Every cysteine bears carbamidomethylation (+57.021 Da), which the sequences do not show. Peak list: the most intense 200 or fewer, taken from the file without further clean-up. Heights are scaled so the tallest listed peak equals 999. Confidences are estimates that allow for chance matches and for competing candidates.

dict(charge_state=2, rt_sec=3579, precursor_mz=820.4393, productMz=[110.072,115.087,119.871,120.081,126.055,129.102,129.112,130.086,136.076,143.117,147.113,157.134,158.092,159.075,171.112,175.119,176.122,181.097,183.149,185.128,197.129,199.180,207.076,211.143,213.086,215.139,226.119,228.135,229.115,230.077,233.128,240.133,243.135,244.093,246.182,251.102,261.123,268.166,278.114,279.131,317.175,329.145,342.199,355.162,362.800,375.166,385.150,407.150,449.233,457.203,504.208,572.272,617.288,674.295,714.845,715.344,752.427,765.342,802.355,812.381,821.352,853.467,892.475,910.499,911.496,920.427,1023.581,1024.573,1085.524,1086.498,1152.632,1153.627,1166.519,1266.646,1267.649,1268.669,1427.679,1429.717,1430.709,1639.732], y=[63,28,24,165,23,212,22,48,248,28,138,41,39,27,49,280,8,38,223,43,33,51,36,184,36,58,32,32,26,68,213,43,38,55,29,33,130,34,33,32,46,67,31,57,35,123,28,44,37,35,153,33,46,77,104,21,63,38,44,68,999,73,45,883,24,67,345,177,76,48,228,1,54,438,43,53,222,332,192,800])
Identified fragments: 175.119 (y1) | 752.427 (y6) | 853.467 (y7) | 910.499 (y8) | 1023.581 (y9) | 1152.632 (y10) | 1266.646 (y11) | 1429.717 (y12) | 211.143 (b2) | 617.288 (b5) | 158.092 (y1-17) | 892.475 (y8-18) | 183.149 (a2) | 143.117 (int. LG-28) | 159.075 (int. GT) | 171.112 (int. LG) | 215.139 (int. EL-28) | 233.128 (int. PY-28) | 243.135 (int. EL) | 244.093 (int. NE) | 261.123 (int. PY) | 278.114 (int. YN) | 375.166 (int. PYN) | 504.208 (int. PYNE) | 129.112 (Imm-R) | 136.076 (Imm-Y) | 176.122 (y1+i) | 911.496 (y8+i) | 1153.627 (y10+i) | 1267.649 (y11+i) | 1430.709 (y12+i)
Hits:
* LPYNELGTTYTVLR - almost certain
Theoretical neutral mass: 1638.8617 Da; Matched intensity: 50%; Cleavages seen: 8 of 13; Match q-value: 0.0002; Protein match: Coatomer subunit gamma (412083, A0A7M7GMC3); Protein's organism: Apis mellifera; Observed mass: 1638.864 Da

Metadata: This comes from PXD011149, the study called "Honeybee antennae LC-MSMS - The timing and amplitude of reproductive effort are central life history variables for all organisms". Source organism: Apis mellifera. Cleavage enzyme: trypsin. MS/MS acquired on Q Exactive.